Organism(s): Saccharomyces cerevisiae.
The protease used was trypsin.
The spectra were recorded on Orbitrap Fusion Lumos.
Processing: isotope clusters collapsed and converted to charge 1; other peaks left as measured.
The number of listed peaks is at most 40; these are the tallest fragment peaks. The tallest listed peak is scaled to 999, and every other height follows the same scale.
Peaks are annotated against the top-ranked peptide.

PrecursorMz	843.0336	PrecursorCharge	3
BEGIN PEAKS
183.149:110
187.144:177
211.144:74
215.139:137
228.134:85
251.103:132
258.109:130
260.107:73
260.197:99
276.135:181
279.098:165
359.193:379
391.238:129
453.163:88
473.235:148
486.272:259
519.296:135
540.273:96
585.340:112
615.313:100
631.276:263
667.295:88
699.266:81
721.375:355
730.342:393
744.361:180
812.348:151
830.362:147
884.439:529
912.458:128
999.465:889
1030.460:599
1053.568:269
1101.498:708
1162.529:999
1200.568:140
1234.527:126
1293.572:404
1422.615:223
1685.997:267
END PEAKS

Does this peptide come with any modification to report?
Negative.

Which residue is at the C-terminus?
It is lysine (K).

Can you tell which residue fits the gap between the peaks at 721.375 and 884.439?
gap=163.064; residue=tyrosine (Y); residue mass=163.063

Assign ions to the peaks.
y2 +IK at 260.20, y3 +M at 391.24, y4 +Q at 519.30, y6 +CV at 721.38, y7 +Y at 884.44, y8 +D at 999.47, y9 +Y at 1162.53, y10 +M at 1293.57, y11 +E at 1422.62, b2 +IT at 215.14, b6 at 667.30, b7 +Y at 830.36, b10 +FQE at 1234.53, b7-18 at 812.35, a2 at 187.14, internal VQ at 228.13, internal YS at 251.10, internal QE at 258.11, internal QM at 260.11, internal FQ at 276.14, internal DY at 279.10, internal YSSD at 453.16

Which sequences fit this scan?
1. ITYSSDYFQEMYDYCVQMIK [99%]

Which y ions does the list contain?
y2, y3, y4, y6, y7, y8, y9, y10 and y11.

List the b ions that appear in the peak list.
b2, b6, b7 and b10.

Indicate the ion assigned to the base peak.
At m/z 1162.529 the ion is y9, which denotes the last 9 residues (YDYCVQMIK), charge 1+.

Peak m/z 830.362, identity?
The ion b7 gives the peak at m/z 830.362; it corresponds to the first 7 residues (ITYSSDY), charge 1+.